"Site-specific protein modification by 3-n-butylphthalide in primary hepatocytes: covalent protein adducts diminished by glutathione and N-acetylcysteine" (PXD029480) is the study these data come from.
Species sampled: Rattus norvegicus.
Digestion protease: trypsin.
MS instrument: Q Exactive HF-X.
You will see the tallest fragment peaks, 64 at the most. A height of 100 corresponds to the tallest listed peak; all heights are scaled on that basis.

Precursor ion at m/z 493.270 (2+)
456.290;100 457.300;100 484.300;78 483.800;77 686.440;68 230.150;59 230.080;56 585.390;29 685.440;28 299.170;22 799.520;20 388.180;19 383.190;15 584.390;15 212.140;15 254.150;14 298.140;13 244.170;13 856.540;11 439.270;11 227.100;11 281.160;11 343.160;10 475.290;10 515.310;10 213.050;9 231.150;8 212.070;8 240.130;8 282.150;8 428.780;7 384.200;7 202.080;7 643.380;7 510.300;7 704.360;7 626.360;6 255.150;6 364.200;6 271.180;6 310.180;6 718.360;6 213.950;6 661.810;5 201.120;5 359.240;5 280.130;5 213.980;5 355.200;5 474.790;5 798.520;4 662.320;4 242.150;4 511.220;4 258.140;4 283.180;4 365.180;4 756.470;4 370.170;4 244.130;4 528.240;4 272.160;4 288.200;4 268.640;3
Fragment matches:
ion	m/z
y2 +KP	244.17
y5 +GIT	515.31
y6 +Q	643.38
y7 +I	756.47
b2 +DN	230.08
b3 +I	343.16
b5 +QG	528.24
y6-NH3	626.36
b2-H2O	212.07
b2-NH3	213.05
b5-NH3	511.22
a2	202.08
Sequences that fit: {"DNIQGITKP": "65%"}
Neutral mass: 984.525 Da